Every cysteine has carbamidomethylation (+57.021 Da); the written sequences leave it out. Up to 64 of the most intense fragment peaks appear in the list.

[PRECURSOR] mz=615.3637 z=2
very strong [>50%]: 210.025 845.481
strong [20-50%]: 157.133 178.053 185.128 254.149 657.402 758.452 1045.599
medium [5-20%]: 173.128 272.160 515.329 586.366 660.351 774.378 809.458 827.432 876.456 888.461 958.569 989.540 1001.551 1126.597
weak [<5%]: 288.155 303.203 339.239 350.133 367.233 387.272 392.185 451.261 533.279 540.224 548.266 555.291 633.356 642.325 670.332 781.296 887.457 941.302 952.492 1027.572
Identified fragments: y3 387.272; y4 515.329; y5 586.366; y6 657.402; y7 758.452; y8 845.481; y9 958.569; y10 1045.599; b2 185.128; b3 272.160; b3-H2O 254.149; b4-H2O 367.233; a2 157.133; int(SLS) 288.155
Match: ALSLSTAAQIVR
Confidence in the match: secure
PTMs: none | Formula: C53H96N16O17 | Theoretical neutral mass: 1228.7139 Da | Error: -0.9 ppm | Bond coverage: 8 of 11 | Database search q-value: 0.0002 | Source protein: Leucine-rich repeat-containing protein DDB_G0290503 isoform X1 (LOC106569441, A0ABM3CUI0) | Protein positions: 614-625 | Taxon: Salmo salar | Order not fixed by the main ion series: A1-L2, I10-R12

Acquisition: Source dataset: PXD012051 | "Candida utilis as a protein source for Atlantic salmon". Taxon: Salmo salar. Recorded for this sample: material: blood plasma. Protease for the digest: trypsin. Measurements were performed with Q Exactive as the instrument.